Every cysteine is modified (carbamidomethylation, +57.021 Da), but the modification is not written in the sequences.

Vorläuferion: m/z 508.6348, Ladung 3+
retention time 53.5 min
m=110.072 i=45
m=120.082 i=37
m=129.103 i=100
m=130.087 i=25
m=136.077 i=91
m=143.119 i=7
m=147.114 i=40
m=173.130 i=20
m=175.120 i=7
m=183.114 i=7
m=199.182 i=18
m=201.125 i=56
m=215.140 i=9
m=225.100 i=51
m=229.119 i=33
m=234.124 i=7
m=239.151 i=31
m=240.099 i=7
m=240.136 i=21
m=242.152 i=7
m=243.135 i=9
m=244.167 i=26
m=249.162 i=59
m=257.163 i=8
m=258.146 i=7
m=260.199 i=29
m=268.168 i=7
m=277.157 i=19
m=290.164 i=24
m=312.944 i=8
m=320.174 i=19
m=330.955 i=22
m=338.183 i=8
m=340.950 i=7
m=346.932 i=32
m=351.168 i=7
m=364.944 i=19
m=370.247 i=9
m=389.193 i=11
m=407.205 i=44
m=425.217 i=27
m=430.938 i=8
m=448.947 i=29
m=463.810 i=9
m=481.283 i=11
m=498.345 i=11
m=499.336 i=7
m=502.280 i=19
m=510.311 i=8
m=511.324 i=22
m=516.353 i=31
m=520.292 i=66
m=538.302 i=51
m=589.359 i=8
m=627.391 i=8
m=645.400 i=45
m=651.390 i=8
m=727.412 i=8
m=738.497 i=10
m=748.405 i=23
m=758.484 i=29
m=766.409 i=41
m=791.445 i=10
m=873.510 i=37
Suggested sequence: HSLSLLDLEQKLK
Match probability: 0.99
PTMs: none
Molecular formula: C68H118N18O21
Calculated mass: 1522.8719 Da
Mass error: +7.0 ppm
Share of listed intensity explained: 59%
Cleavages seen: 10 of 12
From protein: Peroxisomal biogenesis factor 3 (PEX3, P56589)
Protein's organism: Homo sapiens
Measured neutral mass: 1522.883 Da
Fragment assignments: 147.114 y1, 260.199 y2, 516.353 y4, 645.400 y5, 758.484 y6, 873.510 y7, 225.100 b2, 338.183 b3, 425.217 b4, 538.302 b5, 651.390 b6, 766.409 b7, 129.103 y1-18, 130.087 y1-17, 498.345 y4-18, 627.391 y5-18, 320.174 b3-18, 407.205 b4-18, 520.292 b5-18, 748.405 b7-18, 510.311 a5, 173.130 int. SL-28, 183.114 int. SL-18, 201.125 int. SL, 215.140 int. LE-28, 229.119 int. LD, 243.135 int. LE, 257.163 int. QK, 370.247 int. QKL, 110.072 imm. H

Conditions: Organism: Homo sapiens. Proteolytic enzyme: trypsin. Tandem mass spectra were obtained by HCD.